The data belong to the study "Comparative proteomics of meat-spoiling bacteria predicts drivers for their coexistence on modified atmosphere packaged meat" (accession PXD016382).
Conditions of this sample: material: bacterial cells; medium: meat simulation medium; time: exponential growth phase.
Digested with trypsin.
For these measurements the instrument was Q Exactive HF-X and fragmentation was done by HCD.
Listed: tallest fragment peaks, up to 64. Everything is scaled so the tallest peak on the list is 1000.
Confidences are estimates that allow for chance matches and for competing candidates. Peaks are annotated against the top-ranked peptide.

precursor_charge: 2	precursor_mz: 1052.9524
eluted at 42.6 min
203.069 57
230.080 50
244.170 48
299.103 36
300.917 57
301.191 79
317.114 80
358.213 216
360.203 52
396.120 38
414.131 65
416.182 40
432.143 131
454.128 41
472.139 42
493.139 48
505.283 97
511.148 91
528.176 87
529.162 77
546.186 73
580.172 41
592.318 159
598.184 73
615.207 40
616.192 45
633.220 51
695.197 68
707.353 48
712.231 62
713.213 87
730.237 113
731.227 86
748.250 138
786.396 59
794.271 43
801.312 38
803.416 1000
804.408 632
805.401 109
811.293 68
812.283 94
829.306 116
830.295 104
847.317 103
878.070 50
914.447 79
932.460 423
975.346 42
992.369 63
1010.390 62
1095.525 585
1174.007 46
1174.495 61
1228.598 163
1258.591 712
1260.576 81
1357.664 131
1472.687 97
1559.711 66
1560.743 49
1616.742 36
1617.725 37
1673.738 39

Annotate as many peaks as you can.
- 244.17: y2
- 301.19: y3
- 358.21: y4
- 505.28: y5
- 592.32: y6
- 803.42: y8
- 932.46: y9
- 1095.53: y10
- 1258.59: y11
- 1357.66: y12
- 1472.69: y13
- 1559.71: y14
- 1616.74: y15
- 203.07: b2
- 317.11: b3
- 432.14: b4
- 546.19: b6
- 633.22: b7
- 748.25: b8
- 847.32: b9
- 1010.39: b10
- 786.40: y8-NH3
- 914.45: y9-H2O
- 299.10: b3-H2O
- 414.13: b4-H2O
- 472.14: b5-NH3
- 528.18: b6-H2O
- 529.16: b6-NH3
- 615.21: b7-H2O
- 616.19: b7-NH3
- 730.24: b8-H2O
- 731.23: b8-NH3
- 829.31: b9-H2O
- 830.30: b9-NH3
- 992.37: b10-H2O
- 230.08: int(DN)

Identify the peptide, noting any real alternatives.
#1 SDNN(+0.98)GGSDVYYEPNSFGGPK [very high]

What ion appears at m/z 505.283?
What appears at m/z 505.283 is y5, namely the last 5 residues (FGGPK), charge 1+.

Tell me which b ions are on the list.
b2, b3, b4, b6, b7, b8, b9 and b10.

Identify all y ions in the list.
y2, y3, y4, y5, y6, y8, y9, y10, y11, y12, y13, y14 and y15.

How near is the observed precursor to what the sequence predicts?
Calculated m/z 1052.9402 implies an error of +11.6 ppm.